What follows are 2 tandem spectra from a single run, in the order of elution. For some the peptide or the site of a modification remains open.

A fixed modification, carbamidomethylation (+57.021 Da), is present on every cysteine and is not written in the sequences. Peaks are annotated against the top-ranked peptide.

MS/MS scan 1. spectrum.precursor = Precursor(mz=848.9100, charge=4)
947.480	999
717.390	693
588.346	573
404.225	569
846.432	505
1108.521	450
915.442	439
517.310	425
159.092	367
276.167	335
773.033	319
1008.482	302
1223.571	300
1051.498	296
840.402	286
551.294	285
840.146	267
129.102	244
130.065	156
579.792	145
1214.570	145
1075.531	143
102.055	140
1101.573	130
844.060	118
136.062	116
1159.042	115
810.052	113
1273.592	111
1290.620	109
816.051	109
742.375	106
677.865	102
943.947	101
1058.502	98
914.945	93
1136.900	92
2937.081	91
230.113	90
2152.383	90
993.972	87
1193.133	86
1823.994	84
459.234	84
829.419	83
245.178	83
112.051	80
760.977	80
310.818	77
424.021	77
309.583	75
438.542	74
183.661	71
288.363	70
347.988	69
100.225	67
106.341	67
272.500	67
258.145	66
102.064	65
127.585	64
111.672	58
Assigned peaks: y2 at 276.17 | y3 at 404.23 | y4 at 517.31 | y5 at 588.35 | y6 at 717.39 | y7 at 846.43 | y8 at 947.48 | y9 at 1075.53 | y11 at 1290.62 | b2(2+) at 129.10 | b9 at 1101.57 | b9(2+) at 551.29 | b12(2+) at 677.87 | b16(2+) at 914.95 | b18(2+) at 1051.50 | b19(2+) at 1108.52 | b20(2+) at 1159.04 | b20(3+) at 773.03 | b22(2+) at 1273.59 | y9-NH3 at 1058.50 | y10-H2O(2+) at 579.79 | b21-NH3(2+) at 1214.57 | internal-TQ at 230.11 | internal-KE at 258.15 | immonium E at 102.06 | immonium W at 159.09 | b16(2+) iso1 at 915.44
Suggested sequence: KKEIEESKEPGVEDTEWSNTQTEEAIQTR picked at isotope +1
Posterior probability: 90%
PTMs: none
Bond coverage: 14 of 28
Protein: Serine/threonine-protein kinase VRK1 (VRK1, Q99986)
Stretches of unproven order: E3-E9, P10-V12, E13-E16, W17-S18, T28-R29

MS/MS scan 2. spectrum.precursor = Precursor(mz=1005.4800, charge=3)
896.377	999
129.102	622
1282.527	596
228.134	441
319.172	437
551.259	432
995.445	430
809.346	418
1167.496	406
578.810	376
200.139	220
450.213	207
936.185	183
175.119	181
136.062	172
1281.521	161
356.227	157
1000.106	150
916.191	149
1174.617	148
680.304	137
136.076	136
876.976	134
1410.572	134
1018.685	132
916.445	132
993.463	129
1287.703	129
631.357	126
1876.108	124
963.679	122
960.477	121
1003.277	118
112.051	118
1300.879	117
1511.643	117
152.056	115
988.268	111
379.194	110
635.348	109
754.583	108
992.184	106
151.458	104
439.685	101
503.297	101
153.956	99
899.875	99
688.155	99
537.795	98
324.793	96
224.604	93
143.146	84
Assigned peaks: y1 at 175.12 | y3 at 319.17 | y4 at 450.21 | y5 at 551.26 | y6 at 680.30 | y7 at 809.35 | y8 at 896.38 | y9 at 995.45 | y11 at 1167.50 | b2 at 228.13 | b3 at 356.23 | b4 at 503.30 | b5 at 631.36 | b11 at 1174.62 | b12 at 1287.70 | y8-H2O(2+) at 439.69 | b11-H2O(2+) at 578.81 | b12-H2O(2+) at 635.35 | a2 at 200.14
Suggested sequence: NLKFQGASNLTLSETQNGDVSEETMGSR picked at isotope +1
Posterior probability: 45%
Also possible: NLKFQGASNLTLSETQN[Deamidated]GDVSEETMGSR, 40%
Protein: ATP-dependent RNA helicase DDX18 (DDX18, Q9NVP1)

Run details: The material is from Homo sapiens. Conditions of this sample: strain: K562; material: nuclear fraction; extract: total protein; method: nanoLC-MS/MS Q Exactive Plus, data-dependent. The digesting enzyme was trypsin. Tandem mass spectra were obtained by HCD.